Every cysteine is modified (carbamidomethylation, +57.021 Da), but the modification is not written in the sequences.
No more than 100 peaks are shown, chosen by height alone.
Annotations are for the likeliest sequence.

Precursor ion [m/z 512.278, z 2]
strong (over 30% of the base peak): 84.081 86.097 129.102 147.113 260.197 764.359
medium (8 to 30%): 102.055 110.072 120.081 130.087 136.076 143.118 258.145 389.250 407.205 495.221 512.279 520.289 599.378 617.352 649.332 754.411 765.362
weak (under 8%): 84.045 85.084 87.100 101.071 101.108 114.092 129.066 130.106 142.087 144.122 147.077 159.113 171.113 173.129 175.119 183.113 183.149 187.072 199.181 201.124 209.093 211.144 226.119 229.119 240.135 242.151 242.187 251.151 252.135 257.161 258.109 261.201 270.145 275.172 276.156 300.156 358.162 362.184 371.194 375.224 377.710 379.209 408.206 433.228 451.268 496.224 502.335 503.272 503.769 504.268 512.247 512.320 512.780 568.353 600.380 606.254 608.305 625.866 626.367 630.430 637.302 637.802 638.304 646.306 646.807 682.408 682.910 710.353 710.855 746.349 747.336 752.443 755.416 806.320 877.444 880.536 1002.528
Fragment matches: no assignments
Putative peptide: no peptide assigned
Observed mass: 1022.541 Da

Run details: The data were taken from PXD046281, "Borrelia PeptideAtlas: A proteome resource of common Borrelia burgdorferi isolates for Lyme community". The sample comes from Borreliella burgdorferi. Conditions of this sample: run type: fraction series; strain: B31-5A4; extract: total proteome, high pH reversed-phase fractionation; fraction: fraction 11.